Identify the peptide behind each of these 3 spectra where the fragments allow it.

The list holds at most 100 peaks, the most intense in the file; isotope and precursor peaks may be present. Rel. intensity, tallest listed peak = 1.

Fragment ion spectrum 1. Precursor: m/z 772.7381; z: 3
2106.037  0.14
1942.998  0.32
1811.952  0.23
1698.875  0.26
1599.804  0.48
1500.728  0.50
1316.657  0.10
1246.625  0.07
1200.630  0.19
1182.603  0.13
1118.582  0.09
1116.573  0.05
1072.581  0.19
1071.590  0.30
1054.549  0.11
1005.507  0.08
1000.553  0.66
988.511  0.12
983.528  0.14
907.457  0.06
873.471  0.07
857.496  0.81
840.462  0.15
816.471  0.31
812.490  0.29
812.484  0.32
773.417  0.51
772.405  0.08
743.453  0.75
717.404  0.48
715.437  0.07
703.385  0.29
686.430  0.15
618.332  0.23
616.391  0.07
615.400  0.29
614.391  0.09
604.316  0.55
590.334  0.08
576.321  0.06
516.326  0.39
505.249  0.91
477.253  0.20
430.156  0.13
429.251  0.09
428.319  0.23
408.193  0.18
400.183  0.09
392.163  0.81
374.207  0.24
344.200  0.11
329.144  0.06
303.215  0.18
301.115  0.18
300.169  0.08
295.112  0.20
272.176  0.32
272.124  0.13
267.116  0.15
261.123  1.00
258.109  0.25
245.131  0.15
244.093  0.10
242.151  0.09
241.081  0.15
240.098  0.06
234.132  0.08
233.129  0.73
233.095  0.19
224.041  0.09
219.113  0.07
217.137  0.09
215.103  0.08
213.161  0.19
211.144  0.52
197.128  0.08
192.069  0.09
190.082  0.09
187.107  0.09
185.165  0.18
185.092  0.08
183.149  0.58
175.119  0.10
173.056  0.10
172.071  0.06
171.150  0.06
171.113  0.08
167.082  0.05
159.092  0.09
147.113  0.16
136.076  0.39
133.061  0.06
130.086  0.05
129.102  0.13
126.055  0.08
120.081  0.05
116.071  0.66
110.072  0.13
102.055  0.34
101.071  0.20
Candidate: IPYMLVVGDQEAE[Methyl]NGAVNVRK [0.90]
Precursor mass error: -0.8 ppm
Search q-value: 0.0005
Ions assigned: 101.071 = imm Q, 102.055 = imm E, 129.102 = y1-H2O, 130.086 = y1-NH3, 136.076 = imm Y, 147.113 = y1, 171.113 = AV internal, 172.071 = NG internal, 173.056 = GD internal, 183.149 = a2, 185.165 = LV-CO internal, 187.107 = AE[Methyl]-CO internal, 211.144 = b2, 213.161 = LV internal, 215.103 = AE[Methyl] internal, 217.137 = ML-CO internal, 233.129 = PY-CO internal, 234.132 = PY-CO internal iso1, 240.098 = QE-H2O internal, 244.093 = DQ internal, 245.131 = ML internal, 258.109 = QE internal, 261.123 = PY internal, 267.116 = YM-CO internal, 272.124 = VGD internal, 295.112 = YM internal, 301.115 = GDQ internal, 303.215 = y2, 329.144 = QEA internal, 344.200 = MLV internal, 374.207 = b3, 392.163 = PYM internal, 400.183 = VGDQ internal, 408.193 = YML internal, 429.251 = y8++, 430.156 = GDQE internal, 477.253 = a4, 505.249 = b4, 516.326 = y4, 590.334 = a5, 604.316 = PYMLV internal, 615.400 = y5, 618.332 = b5, 686.430 = y6, 703.385 = PYMLVV internal, 717.404 = b6, 743.453 = y7, 816.471 = b7, 840.462 = y8-NH3, 857.496 = y8, 983.528 = y9-NH3, 988.511 = b9, 1000.553 = y9, 1054.549 = y10-NH3, 1071.590 = y10, 1116.573 = b10, 1200.630 = y11, 1316.657 = b12, 1500.728 = y14, 1599.804 = y15, 1698.875 = y16, 1811.952 = y17, 1942.998 = y18, 2106.037 = y19

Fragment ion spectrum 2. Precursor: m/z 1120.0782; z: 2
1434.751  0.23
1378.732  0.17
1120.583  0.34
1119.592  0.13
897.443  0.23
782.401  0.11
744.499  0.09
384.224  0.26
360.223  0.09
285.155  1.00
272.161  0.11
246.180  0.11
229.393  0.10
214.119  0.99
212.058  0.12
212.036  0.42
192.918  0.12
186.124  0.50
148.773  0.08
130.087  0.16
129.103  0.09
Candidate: NVAVTSTMGPGVKVDSSTFNVK via the M+1 peak [0.90]
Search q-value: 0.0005
Ions assigned: 129.103 = y1-H2O, 130.087 = y1-NH3, 186.124 = a2, 214.119 = b2, 246.180 = y2, 272.161 = AVT internal, 285.155 = b3, 360.223 = y3, 384.224 = b4, 782.401 = y7, 1434.751 = y14

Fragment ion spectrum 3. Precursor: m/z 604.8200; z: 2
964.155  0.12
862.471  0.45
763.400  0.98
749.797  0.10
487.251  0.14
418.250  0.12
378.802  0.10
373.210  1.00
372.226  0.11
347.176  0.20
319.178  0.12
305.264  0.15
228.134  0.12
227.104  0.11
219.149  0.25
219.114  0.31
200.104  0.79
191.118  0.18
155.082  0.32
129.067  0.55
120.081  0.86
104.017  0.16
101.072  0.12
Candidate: GAAFVYINPQ[Deamidated]K [0.80] / GAAFVYIN[Deamidated]PQK [0.20]
The site of the modification is ambiguous.
Ions assigned, assuming the first: 101.072 = a2, 120.081 = imm F, 129.067 = b2, 191.118 = AF-CO internal, 200.104 = b3, 219.114 = AF internal, 227.104 = PQ[Deamidated] internal, 228.134 = IN internal, 319.178 = a4, 347.176 = b4, 373.210 = y3, 487.251 = y4, 763.400 = y6, 862.471 = y7

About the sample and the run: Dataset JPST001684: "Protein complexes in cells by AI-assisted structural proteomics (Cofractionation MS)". The sample under study is from Bacillus subtilis subsp. subtilis str. 168. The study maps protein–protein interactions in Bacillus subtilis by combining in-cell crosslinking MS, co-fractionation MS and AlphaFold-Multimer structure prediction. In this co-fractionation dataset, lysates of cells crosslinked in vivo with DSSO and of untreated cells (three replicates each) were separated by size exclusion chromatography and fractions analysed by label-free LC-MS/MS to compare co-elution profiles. Protease used: trypsin. Instrument used: Q Exactive.